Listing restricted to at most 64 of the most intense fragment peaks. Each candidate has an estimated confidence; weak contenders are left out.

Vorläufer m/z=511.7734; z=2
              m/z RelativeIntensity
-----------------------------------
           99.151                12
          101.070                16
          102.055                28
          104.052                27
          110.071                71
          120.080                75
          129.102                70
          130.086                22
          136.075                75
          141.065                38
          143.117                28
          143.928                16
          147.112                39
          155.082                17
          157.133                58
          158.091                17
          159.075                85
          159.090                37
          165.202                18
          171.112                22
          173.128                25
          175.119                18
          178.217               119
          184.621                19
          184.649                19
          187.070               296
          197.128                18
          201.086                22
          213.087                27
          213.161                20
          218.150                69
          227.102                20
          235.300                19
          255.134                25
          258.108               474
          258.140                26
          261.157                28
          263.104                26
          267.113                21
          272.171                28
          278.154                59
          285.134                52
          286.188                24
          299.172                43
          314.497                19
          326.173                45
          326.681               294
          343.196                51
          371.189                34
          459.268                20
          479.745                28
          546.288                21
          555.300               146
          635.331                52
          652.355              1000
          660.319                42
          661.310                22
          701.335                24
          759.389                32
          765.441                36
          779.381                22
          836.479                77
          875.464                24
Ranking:
1) GEALPPWPR (prob. 99%)
Modified residues: none
Elemental formula: C48H71N13O12
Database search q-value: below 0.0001
From protein: Mitochondrial coenzyme A transporter SLC25A42 (SLC25A42, Q86VD7)
Residues: 126-134
Species: Homo sapiens
Observed mass: 1021.532 Da
Order taken from the database: G1-E2, P6-W7
Fragment assignments: 102.055 -> E immonium; 158.091 -> y1-NH3; 159.075 -> a2; 159.090 -> W immonium; 175.119 -> y1; 187.070 -> b2; 201.086 -> int EA; 258.108 -> b3; 272.171 -> y2; 278.154 -> y4++; 326.681 -> y5++; 343.196 -> a4; 371.189 -> b4; 555.300 -> y4; 635.331 -> y5-NH3; 652.355 -> y5; 765.441 -> y6; 836.479 -> y7

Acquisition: The biological material was derived from Homo sapiens. Sample conditions: material: retinal pigment epithelium, organelle-enriched fraction; clinical group: early AMD (Minnesota Grading System stage 2). Enzymatic digestion was performed using trypsin. Measurements were performed with Orbitrap Fusion Lumos as the instrument.